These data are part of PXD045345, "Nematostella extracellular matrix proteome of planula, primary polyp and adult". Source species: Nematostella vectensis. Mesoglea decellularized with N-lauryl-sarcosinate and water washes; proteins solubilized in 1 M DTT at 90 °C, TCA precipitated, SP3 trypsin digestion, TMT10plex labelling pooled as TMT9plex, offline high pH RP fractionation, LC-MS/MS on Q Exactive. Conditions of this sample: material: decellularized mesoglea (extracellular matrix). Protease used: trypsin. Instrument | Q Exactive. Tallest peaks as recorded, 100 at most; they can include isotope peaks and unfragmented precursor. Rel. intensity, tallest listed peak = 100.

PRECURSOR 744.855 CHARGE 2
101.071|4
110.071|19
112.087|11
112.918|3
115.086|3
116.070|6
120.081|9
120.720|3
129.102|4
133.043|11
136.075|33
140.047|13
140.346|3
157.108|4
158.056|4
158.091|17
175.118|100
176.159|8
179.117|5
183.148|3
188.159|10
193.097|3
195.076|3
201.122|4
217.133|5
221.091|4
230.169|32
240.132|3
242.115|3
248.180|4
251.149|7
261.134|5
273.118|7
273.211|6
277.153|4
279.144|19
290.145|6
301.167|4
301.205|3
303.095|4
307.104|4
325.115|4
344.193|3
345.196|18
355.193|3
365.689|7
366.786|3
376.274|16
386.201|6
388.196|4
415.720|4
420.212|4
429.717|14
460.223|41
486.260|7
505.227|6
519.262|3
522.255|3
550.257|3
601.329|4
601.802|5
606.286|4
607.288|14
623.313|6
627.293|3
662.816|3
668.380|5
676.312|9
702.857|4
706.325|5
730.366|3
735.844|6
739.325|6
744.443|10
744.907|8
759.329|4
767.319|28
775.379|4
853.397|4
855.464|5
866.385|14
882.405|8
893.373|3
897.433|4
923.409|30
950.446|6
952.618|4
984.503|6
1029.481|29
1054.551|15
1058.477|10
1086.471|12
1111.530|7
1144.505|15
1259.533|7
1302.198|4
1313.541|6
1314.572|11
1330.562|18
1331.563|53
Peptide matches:
1. (tmt)-DDFC(cam)VGYLDR	99%
PTMs: a TMT 6/10/11-plex tag on the N-terminus and carbamidomethylation on C4
Matched intensity: 52%
Bonds covered: 9 of 9
Source protein: C3H1-type domain-containing protein (NEMVEDRAFT_v1g83580, A7RJT9)
Taxon: Nematostella vectensis
Measured neutral mass: 1487.695 Da
Peak annotations: {"175.118": "y1", "290.145": "y2", "623.313": "y5", "882.405": "y7", "1029.481": "y8", "1144.505": "y9", "345.196": "b1", "460.223": "b2", "607.288": "b3", "767.319": "b4", "866.385": "b5", "923.409": "b6", "1086.471": "b7", "1314.572": "b9", "157.108": "y1-H2O", "158.091": "y1-NH3", "273.118": "y2-NH3", "386.201": "y3-NH3", "606.286": "y5-NH3", "739.325": "a4", "1058.477": "a7", "735.844": "p-H2O++", "193.097": "GY-CO internal", "221.091": "GY internal", "277.153": "YL internal", "112.087": "imm. R-NH3", "120.081": "imm. F", "133.043": "imm. C(cam)", "136.075": "imm. Y", "230.169": "intact tag"}